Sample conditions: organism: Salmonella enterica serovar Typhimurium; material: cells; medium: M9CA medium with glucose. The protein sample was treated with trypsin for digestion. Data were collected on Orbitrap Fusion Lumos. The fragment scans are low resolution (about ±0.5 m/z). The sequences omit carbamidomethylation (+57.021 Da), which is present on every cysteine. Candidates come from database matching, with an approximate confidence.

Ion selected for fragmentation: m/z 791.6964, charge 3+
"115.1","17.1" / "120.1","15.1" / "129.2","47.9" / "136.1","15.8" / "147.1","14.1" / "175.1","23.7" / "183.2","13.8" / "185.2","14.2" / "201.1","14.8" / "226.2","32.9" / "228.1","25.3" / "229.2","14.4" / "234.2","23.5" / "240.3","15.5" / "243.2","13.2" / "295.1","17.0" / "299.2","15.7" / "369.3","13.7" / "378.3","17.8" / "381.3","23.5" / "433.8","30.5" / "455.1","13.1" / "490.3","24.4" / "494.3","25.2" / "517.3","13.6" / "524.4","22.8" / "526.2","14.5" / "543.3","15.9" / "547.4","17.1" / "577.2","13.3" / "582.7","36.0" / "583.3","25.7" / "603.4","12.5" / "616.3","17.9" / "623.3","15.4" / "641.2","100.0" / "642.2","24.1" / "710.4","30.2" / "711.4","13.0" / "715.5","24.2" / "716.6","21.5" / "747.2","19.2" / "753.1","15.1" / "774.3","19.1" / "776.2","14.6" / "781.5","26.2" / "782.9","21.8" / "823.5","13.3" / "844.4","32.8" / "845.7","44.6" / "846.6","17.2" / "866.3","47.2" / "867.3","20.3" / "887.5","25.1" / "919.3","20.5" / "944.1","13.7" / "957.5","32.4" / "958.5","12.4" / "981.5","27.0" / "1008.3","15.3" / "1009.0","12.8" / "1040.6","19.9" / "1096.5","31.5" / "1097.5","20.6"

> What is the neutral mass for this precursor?
Result 2372.067 Da; calc: (m/z − 1.00728) × 3.

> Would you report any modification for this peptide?
Yes, it carries oxidation on M1 and oxidation on M2.

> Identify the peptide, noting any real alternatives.
M(+15.99)M(+15.99)CADPQLNALDGTLSELFSK
P(correct): 99%

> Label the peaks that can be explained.
y1 (147.1) | y2 (234.2) | y3 (381.3) | y4 (494.3) | y5 (623.3) | y6 (710.4) | y7 (823.5) | y9 (981.5) | y10 (1096.5) | b2 (295.1) | b3 (455.1) | b4 (526.2) | b7 (866.3) | b7^2+ (433.8) | b10^2+ (582.7) | b5 or y12^2+ (641.2) | imm F (120.1) | y6 M+1 (711.4) | b7 M+1 (867.3) | y10 M+1 (1097.5)

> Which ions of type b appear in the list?
b2, b3, b4, b7 and b10.

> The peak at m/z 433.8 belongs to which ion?
m/z 433.8, ion b7^2+, the first 7 residues (MMCADPQ), charge 2+.

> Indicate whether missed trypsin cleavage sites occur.
No missed cleavages.

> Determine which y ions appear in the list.
y1, y2, y3, y4, y5, y6, y7, y9 and y10.